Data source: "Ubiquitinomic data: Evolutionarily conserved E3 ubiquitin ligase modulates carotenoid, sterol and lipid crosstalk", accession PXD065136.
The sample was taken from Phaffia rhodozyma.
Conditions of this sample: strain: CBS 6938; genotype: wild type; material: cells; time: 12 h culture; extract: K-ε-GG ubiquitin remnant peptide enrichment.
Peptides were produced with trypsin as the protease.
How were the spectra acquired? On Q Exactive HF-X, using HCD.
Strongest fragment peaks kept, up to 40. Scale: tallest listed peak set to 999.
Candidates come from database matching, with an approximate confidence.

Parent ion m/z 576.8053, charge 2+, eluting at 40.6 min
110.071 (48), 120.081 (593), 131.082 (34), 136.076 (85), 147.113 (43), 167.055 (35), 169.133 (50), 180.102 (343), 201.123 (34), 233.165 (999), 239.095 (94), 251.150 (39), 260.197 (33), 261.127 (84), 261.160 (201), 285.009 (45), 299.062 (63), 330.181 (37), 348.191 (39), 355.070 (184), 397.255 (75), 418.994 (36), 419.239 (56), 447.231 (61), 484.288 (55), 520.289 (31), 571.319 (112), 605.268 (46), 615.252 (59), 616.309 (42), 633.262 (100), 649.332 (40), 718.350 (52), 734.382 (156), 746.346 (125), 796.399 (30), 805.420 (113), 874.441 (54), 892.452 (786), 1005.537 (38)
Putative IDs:
1. FISAYSSHLK [99%]
Formula: C54H81N13O15
Precursor error: -1.3 ppm
Bonds covered: 9 of 9
Source protein: 40s ribosomal protein s19 (A0A0F7SGS6)
Taxon: Phaffia rhodozyma
Order not shown by the fragments: none
Annotated peaks:
110.071,immonium H
120.081,immonium F
136.076,immonium Y
147.113,y1
201.123,internal IS
233.165,a2
251.150,internal HL
260.197,y2
261.160,b2
330.181,b3-H2O
348.191,b3
397.255,y3
484.288,y4
571.319,y5
734.382,y6
805.420,y7
874.441,y8-H2O
892.452,y8
1005.537,y9